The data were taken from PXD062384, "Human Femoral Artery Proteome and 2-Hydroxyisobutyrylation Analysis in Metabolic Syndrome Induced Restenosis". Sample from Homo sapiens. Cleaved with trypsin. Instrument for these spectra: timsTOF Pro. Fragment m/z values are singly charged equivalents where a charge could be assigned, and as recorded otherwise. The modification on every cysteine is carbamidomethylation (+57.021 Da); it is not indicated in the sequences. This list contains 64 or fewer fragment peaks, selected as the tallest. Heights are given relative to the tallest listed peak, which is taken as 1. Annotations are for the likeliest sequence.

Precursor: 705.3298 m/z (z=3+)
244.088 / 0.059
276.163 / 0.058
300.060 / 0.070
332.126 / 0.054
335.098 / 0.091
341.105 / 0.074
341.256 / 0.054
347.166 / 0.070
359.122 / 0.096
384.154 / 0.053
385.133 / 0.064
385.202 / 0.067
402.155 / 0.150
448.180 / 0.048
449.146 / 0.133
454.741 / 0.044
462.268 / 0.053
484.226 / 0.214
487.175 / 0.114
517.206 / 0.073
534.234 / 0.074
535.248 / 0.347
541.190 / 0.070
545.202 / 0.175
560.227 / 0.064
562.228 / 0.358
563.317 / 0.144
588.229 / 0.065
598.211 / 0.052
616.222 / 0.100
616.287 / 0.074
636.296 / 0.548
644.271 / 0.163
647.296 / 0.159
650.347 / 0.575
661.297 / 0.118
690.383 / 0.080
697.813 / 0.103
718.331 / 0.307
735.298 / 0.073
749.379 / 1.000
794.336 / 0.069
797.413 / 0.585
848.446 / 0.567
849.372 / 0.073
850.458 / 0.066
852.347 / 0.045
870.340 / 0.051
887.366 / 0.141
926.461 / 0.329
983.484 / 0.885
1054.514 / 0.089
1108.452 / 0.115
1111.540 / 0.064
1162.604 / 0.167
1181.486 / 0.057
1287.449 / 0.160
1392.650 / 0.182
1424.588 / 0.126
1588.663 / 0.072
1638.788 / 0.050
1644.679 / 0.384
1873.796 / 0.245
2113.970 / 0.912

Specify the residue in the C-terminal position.
Arginine (R).

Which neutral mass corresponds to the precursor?
It comes to 2112.968 Da, via (m/z − 1.00728) × 3.

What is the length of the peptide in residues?
Its length is 20 residues.

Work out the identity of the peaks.
y3 at 347.17; y4 at 484.23; y5 at 647.30; y6 at 718.33; y7 at 849.37; y10 at 1108.45; y14 at 1424.59; y15(2+) at 794.34; y16 at 1644.68; y17(2+) at 887.37; b3 at 341.26; b6 at 690.38; y9-H2O(2+) at 517.21; precursor at 2113.97

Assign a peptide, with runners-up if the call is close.
LKVEGYSGTAGDSMAYHN(deam)GR
Reliability: probable, 85%

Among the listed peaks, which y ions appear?
y3, y4, y5, y6, y7, y10, y14, y15, y16 and y17.